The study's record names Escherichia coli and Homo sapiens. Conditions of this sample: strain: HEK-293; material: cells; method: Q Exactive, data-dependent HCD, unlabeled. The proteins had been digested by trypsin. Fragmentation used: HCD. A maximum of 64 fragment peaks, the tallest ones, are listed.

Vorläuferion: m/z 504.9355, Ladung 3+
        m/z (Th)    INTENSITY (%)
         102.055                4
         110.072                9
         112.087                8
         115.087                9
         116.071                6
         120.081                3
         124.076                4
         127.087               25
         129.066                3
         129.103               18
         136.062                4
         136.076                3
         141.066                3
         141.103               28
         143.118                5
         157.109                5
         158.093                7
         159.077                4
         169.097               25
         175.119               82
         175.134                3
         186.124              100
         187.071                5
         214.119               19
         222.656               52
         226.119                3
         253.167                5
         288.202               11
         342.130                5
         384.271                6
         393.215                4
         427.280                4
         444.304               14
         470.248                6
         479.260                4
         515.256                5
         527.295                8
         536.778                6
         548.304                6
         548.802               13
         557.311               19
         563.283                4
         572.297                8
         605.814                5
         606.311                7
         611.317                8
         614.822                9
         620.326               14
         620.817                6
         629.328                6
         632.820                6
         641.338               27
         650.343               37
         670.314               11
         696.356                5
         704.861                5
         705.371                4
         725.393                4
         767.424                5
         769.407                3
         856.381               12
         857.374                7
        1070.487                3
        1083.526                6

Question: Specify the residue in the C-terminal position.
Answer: R = arginine.

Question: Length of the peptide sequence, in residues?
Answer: 13 amino acid residues.

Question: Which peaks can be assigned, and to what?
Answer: 175.12 -> y_1, 444.30 -> y_3, 222.66 -> y_3++, 393.22 -> y_6++, 557.31 -> y_9++, 614.82 -> y_10++, 650.34 -> y_11++, 214.12 -> b_2, 157.11 -> y_1-H2O, 158.09 -> y_1-NH3, 427.28 -> y_3-NH3, 548.30 -> y_9-H2O++, 548.80 -> y_9-NH3++, 605.81 -> y_10-H2O++, 606.31 -> y_10-NH3++, 641.34 -> y_11-H2O++, 186.12 -> a_2, 159.08 -> internal AD-CO, 187.07 -> internal AD, 342.13 -> internal PED, 611.32 -> internal PEDLR, 102.06 -> Imm-E, 112.09 -> Imm-R-NH3

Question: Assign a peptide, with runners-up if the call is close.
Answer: NVADATRPEDLRR (firm)

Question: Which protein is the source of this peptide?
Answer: Serine/arginine-rich splicing factor 12 (SRSF12, Q8WXF0, Homo sapiens), residues 16 to 28.

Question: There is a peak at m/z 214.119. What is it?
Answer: m/z 214.119 = b_2; the first 2 residues (NV), charge 1+.

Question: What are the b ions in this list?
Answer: b2.

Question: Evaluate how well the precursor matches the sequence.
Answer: The calculated m/z comes out at 504.9341, for an error of +2.8 ppm.